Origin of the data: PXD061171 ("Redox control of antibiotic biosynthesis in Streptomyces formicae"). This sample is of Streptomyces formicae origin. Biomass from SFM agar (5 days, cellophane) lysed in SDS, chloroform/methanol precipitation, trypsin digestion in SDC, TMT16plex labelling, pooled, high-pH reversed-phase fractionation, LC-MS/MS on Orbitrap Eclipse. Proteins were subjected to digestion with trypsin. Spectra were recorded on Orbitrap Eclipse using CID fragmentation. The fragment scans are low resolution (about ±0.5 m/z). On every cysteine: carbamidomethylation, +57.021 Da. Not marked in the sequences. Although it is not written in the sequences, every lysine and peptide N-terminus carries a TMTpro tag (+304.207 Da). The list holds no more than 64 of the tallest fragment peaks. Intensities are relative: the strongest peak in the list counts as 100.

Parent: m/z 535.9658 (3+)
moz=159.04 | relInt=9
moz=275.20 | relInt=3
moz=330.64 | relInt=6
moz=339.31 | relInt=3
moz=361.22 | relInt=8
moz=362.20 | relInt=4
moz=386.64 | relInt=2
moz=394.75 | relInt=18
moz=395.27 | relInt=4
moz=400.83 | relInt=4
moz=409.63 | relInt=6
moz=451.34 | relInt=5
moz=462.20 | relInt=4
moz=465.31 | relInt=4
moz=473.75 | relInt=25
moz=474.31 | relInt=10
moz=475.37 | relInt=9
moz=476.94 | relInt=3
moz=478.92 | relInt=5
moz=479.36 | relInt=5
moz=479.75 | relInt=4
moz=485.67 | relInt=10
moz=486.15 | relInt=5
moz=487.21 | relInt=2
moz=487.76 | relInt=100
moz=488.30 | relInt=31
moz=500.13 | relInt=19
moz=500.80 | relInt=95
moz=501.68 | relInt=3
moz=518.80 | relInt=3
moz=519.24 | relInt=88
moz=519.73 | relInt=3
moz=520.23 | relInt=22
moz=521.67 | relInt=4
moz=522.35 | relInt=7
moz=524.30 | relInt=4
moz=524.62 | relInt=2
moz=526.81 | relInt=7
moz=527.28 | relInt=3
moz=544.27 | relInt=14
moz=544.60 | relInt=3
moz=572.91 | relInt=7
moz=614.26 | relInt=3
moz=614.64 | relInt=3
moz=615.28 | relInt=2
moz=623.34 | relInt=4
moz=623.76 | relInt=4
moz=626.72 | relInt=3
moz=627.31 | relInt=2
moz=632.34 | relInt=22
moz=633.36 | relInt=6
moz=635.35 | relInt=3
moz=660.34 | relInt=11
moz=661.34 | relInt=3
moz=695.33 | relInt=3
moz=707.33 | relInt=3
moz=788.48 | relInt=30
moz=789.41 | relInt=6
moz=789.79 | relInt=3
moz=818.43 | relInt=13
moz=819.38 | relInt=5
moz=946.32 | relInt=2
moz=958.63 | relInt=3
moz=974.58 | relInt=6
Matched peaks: 361.22 -> y2 | 462.20 -> y3 | 519.24 -> y4 | 632.34 -> y5 | 818.43 -> y6 | 473.75 -> y7 2+ | 660.34 -> b4 | 788.48 -> b5 | 394.75 -> b5 2+ | 974.58 -> b6 | 487.76 -> b6 2+ | 544.27 -> b7 2+ | 572.91 -> b8 2+ | 159.04 -> imm. W | 633.36 -> y5 iso1 | 661.34 -> b4 iso1 | 789.41 -> b5 iso1 | 819.38 -> y6 iso1
Candidate: GLGQQWLGTWR - almost certain
Theoretical neutral mass: 1604.8748 Da
Precursor mass error: +0.5 ppm
Explained intensity: 53%
Bonds covered: 6 of 10
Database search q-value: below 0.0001
Protein match: Peptidase S8/S53 domain-containing protein (KY5_3092, A0A291Q8I4)
Position in protein: 768-778